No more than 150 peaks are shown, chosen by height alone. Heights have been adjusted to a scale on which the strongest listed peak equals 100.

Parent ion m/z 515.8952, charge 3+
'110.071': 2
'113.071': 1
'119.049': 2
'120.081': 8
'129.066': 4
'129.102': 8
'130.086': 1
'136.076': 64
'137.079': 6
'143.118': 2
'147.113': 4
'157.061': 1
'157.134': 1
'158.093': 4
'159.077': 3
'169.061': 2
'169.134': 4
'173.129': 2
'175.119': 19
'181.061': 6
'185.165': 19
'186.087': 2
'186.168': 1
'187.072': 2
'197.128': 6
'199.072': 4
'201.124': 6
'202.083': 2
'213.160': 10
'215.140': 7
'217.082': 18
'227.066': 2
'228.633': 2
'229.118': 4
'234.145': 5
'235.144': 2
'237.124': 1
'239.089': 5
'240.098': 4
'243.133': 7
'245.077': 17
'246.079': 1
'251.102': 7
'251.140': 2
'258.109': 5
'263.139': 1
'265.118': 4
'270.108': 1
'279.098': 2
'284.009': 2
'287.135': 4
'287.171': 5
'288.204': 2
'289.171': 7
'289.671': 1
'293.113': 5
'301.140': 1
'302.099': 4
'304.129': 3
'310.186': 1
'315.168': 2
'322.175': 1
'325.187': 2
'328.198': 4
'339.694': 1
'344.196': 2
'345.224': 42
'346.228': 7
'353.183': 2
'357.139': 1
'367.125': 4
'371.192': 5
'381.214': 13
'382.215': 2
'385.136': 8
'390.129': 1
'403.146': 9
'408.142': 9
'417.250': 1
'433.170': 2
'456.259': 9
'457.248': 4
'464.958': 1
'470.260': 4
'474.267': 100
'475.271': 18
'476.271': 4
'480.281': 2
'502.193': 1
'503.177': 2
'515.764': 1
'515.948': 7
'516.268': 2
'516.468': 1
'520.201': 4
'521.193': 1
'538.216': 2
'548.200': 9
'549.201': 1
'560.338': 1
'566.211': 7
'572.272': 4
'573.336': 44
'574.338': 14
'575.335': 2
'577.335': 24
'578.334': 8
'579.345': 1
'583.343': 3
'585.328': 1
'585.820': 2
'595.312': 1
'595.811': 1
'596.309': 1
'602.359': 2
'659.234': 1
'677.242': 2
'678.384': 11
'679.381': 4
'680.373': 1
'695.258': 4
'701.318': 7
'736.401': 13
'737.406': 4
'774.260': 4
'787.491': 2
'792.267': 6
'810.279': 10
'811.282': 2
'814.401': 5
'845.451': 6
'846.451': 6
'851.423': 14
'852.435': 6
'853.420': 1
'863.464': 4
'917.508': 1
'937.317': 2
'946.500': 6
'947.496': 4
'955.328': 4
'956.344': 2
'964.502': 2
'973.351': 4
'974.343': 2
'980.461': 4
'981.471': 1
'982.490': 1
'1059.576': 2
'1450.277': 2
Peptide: DQ(+0.98)GTYEDYVEGLR - very high
Chemical formula: C66H96N16O27 | Theoretical neutral mass: 1544.6631 Da | Backbone bonds with an ion: 11 of 12 | Protein's organism: Homo sapiens | Observed mass: 1544.664 Da | Order taken from the database: D1-Q2
Fragment ions:
Y immonium	136.076
Y immonium iso1	137.079
y1-NH3	158.093
int GT	159.077
y1	175.119
int Q(+0.98)G	187.072
int VE-CO	201.124
a2	217.082
b2-H2O	227.066
y4-H2O²⁺	228.633
int VE	229.118
int YV-CO	235.144
int TY-CO	237.124
b2	245.077
b2 iso1	246.079
int DY-CO	251.102
int YV	263.139
int TY	265.118
int DY	279.098
y5²⁺	287.171
y2	288.204
int YE	293.113
b3	302.099
y3-NH3	328.198
y3	345.224
y3 iso1	346.228
b4-H2O	385.136
int YED-H2O	390.129
b4	403.146
int YED	408.142
y4-H2O	456.259
y4	474.267
y4 iso1	475.271
y4 iso2	476.271
a5	538.216
b5-H2O	548.200
b5-H2O iso1	549.201
b5	566.211
y9²⁺	572.272
y5	573.336
y5 iso1	574.338
b6-H2O	677.242
b6	695.258
y6	736.401
y6 iso1	737.406
b7-H2O	792.267
b7	810.279
b7 iso1	811.282
y7	851.423
y7 iso1	852.435
b8-H2O	955.328
b8	973.351
y8	980.461
y8 iso1	981.471

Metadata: The sample derives from Homo sapiens. The digestion used trypsin. Peptides were fragmented with HCD.